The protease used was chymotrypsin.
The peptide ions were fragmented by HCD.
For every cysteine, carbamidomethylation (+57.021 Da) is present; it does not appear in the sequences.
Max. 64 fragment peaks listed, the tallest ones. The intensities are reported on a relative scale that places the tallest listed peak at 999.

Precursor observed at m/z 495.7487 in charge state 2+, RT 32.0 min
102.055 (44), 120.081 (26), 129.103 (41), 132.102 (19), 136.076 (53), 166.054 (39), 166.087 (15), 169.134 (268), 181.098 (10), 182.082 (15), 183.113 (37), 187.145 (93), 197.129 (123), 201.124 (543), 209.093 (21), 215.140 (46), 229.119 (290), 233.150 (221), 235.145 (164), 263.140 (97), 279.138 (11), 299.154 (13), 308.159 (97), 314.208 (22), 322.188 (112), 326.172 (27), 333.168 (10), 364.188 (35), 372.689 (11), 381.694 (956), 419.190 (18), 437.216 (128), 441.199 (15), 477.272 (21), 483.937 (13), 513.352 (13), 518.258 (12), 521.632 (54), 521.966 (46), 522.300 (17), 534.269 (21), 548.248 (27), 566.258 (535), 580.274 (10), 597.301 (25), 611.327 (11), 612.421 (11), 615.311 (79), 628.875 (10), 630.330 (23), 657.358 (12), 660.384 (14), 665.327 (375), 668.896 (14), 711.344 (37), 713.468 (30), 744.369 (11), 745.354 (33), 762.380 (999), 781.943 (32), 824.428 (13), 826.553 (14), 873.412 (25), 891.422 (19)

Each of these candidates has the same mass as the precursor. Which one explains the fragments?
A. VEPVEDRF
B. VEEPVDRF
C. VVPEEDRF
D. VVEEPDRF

Select A (VEPVEDRF). The b and y ion matches total 11 for A, 7 for B, 5 for C and 5 for D.

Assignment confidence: 99%
What each peak is:
102.06,Imm-E
120.08,Imm-F
166.09,y1
169.13,internal-PV-CO
197.13,internal-PV
201.12,a2
229.12,b2
308.16,b3-H2O
322.19,y2
326.17,b3
333.17,y5(2+)
372.69,y6-H2O(2+)
381.69,y6(2+)
437.22,y3
441.20,internal-PVED
548.25,y4-H2O
566.26,y4
597.30,internal-PVEDR
665.33,y5
744.37,y6-H2O
745.35,y6-NH3
762.38,y6
873.41,y7-H2O
891.42,y7